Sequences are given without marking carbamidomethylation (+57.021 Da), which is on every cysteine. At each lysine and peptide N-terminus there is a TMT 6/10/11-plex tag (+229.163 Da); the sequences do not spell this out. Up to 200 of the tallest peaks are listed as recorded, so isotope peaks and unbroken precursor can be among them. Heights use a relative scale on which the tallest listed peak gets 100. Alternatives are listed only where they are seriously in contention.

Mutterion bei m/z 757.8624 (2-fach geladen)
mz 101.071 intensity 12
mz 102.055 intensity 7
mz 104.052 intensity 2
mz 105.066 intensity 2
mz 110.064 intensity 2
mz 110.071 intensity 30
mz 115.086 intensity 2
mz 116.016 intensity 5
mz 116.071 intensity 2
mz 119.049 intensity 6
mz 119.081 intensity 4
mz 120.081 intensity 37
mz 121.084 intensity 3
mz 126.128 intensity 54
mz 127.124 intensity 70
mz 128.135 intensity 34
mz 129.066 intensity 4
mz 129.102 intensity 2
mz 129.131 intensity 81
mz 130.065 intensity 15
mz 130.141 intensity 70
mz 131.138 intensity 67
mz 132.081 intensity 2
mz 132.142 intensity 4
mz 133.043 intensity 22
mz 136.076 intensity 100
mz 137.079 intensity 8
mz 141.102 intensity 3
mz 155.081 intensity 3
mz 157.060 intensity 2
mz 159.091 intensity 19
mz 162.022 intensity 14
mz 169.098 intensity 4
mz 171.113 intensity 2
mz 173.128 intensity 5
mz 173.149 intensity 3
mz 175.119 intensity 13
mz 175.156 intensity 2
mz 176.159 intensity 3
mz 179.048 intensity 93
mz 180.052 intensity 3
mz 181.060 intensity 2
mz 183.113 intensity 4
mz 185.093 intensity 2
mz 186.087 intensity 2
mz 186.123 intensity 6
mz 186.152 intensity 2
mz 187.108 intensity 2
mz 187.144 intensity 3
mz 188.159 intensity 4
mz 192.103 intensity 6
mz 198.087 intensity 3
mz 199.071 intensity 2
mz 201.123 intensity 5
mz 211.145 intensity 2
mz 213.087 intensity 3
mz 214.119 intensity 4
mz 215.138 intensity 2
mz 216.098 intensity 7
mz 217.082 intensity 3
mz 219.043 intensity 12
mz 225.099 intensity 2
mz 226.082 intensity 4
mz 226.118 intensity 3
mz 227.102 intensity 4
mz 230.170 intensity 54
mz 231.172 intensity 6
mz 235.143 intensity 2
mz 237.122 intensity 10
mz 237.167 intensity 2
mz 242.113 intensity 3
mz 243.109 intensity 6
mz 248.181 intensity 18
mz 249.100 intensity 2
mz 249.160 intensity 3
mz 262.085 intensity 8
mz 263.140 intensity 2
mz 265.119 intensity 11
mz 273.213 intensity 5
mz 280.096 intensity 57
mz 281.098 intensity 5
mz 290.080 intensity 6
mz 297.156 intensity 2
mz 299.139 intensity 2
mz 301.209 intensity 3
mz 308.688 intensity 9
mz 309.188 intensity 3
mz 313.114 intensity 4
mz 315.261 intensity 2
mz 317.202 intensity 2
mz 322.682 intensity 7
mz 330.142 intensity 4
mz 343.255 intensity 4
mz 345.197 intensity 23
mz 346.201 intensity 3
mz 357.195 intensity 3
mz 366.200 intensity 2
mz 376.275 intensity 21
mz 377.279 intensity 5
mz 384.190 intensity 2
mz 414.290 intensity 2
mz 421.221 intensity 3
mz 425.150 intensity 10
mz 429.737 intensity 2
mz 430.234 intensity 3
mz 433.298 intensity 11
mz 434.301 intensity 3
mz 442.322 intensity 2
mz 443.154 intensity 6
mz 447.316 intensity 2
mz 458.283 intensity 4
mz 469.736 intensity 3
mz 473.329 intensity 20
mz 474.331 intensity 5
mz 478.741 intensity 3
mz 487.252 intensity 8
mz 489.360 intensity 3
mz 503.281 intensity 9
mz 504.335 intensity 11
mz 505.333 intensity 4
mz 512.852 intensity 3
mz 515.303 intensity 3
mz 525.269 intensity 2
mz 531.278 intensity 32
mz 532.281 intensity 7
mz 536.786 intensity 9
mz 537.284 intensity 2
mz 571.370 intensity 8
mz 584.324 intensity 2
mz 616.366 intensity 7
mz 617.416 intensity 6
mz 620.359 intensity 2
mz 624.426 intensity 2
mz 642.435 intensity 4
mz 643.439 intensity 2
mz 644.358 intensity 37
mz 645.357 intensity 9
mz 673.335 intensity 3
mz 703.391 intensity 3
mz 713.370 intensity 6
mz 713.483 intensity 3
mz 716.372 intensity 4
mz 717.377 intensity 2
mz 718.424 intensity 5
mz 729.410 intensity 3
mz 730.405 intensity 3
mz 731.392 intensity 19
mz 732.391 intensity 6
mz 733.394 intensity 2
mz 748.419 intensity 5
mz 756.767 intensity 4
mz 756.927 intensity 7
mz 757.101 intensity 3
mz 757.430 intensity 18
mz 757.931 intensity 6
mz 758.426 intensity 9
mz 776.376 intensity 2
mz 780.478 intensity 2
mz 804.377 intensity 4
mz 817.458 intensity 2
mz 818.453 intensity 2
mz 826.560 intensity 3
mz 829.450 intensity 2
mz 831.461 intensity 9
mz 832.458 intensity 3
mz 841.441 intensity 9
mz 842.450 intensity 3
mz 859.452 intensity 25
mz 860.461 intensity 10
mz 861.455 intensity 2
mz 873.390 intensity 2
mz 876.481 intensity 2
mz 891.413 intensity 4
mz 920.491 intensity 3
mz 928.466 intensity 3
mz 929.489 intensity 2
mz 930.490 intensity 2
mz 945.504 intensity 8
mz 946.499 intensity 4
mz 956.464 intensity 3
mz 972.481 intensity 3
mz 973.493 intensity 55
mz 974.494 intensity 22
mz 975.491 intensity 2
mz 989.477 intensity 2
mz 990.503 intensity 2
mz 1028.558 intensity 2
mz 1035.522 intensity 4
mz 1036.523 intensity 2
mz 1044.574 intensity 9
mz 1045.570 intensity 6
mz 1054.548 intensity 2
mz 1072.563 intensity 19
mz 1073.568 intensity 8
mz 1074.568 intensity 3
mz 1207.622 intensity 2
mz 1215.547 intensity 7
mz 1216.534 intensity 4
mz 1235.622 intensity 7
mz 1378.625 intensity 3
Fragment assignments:
ion	m/z
y(1) +C	179.048
y(2) +T	280.096
y(3) +Y	443.154
b(1) +D	345.197
b(2) +W	531.278
b(3) +L	644.358
b(4) +S	731.392
b(5) +Q	859.452
b(6) +N	973.493
b(7) +V	1072.563
b(8) +Y	1235.622
y(2)-H2O	262.085
y(3)-H2O	425.150
b(5)-H2O	841.441
b(6)-NH3	956.464
b(7)-H2O	1054.548
a(1)	317.202
a(2)	503.281
a(3)	616.366
a(5)	831.461
a(6)	945.504
a(8)	1207.622
internal LS-CO	173.128
internal LS-H2O	183.113
internal NV-CO	186.123
internal SQ-H2O	198.087
internal LS	201.123
internal NV	214.119
internal SQ	216.098
internal VY-CO	235.143
internal YT-CO	237.122
internal QN	243.109
internal VY	263.140
internal YT	265.119
internal SQN	330.142
Imm-Q	101.071
Imm-C(cam)	133.043
Imm-Y	136.076
Imm-W	159.091
whole tag	230.170
reporter ion	126.128
reporter ion	127.124
reporter ion	128.135
reporter ion	129.131
reporter ion	130.141
reporter ion	131.138
reporter ion iso1	132.142
Imm-Y iso1	137.079
y(1) iso1	180.052
whole tag iso1	231.172
y(2) iso1	281.098
b(1) iso1	346.201
b(2) iso1	532.281
b(3) iso1	645.357
b(4) iso1	732.391
b(4) iso2	733.394
a(5) iso1	832.458
b(5)-H2O iso1	842.450
b(5) iso1	860.461
b(6) iso1	974.494
b(6) iso2	975.491
b(7) iso1	1073.568
b(7) iso2	1074.568
Peptide matches:
1. DWLSQNVYTC (0.99)
Chemical formula: C64[13C]4H100N15[15N]O21S; Calculated monoisotopic mass: 1513.7074 Da; Bond coverage: 9 of 9; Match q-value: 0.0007; Neutral mass: 1513.710 Da; Peptide ends: one end was not made by the enzyme

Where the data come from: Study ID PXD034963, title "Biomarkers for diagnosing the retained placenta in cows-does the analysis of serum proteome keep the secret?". Source organism: Bos taurus. Experimental condition: material: serum; time: 12-24 h after calving; mixed groups: retained placenta and physiologic puerperium samples plus pooled internal standard. Proteolysis: trypsin. Mass spectrometer used: Q Exactive.